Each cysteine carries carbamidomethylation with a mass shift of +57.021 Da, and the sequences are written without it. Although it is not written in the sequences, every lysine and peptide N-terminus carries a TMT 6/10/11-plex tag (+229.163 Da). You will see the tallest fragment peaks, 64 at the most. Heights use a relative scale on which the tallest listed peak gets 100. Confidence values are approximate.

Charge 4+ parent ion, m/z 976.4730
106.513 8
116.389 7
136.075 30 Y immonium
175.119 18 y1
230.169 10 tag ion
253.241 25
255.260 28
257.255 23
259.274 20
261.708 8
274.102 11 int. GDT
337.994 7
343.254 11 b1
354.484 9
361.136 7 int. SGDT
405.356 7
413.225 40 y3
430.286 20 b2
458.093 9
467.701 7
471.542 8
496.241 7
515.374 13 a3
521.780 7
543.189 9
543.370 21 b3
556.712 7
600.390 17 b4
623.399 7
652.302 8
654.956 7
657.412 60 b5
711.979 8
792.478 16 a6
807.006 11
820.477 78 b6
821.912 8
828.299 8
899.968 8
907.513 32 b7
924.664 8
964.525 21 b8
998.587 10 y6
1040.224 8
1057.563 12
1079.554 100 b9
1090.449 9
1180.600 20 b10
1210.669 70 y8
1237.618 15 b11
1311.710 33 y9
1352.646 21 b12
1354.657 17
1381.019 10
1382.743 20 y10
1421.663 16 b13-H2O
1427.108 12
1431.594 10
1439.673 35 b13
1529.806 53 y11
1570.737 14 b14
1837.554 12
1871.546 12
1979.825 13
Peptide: LSIGGYSGDTGDSMSQNNNM[Oxidation]VFATPDKLDTHR
How sure: 0.55
Also possible: LSIGGYSGDTGDSM[Oxidation]SQNNNMVFATPDKLDTHR (prob. 0.45)
Measured neutral mass: 3901.863 Da

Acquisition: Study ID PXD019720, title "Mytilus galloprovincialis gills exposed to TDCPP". Biological source: Mytilus galloprovincialis. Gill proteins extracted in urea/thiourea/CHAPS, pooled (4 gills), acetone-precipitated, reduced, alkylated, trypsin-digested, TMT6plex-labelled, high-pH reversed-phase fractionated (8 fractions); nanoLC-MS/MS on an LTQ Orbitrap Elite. The sample: run type: fraction series; material: gills; mixed conditions: control, solvent control (acetone) and TDCPP 10 µg/L at 7 and 28 days; extract: high pH reversed-phase peptide fraction; fraction: fraction 5. The enzyme used for digestion was trypsin. Recorded on LTQ Orbitrap Elite.